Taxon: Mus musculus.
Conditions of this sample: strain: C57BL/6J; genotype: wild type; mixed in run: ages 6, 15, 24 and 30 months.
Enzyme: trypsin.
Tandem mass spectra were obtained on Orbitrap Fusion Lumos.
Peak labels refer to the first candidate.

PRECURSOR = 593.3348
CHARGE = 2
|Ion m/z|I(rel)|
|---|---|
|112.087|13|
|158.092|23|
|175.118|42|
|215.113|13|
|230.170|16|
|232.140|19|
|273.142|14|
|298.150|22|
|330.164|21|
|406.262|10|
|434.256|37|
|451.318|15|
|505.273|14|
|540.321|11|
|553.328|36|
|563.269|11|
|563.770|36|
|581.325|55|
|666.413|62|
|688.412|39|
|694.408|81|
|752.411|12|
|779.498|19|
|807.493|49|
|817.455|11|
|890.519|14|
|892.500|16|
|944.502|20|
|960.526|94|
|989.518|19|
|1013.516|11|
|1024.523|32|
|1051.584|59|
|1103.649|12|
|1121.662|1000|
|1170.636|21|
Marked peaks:
112.087,imm. R-NH3
158.092,y1-NH3
175.118,y1
215.113,y2-NH3
232.140,y2
406.262,a1
434.256,b1
553.328,a2
581.325,b2
666.413,a3
688.412,y6-CH4SO
694.408,b3
752.411,y6
779.498,a4
807.493,b4
Best candidate: [TMTpro]-EFILM[Oxidation]GR
Confidence in the match: 99%
Mods: a TMTpro tag on the N-terminus and oxidation on M5; Molecular formula: C47[13C]7H89N11[15N]2O14S; Calculated mass: 1184.6548 Da; Precursor error: +0.2 ppm; Matched intensity: 26%; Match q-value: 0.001; Species: Mus musculus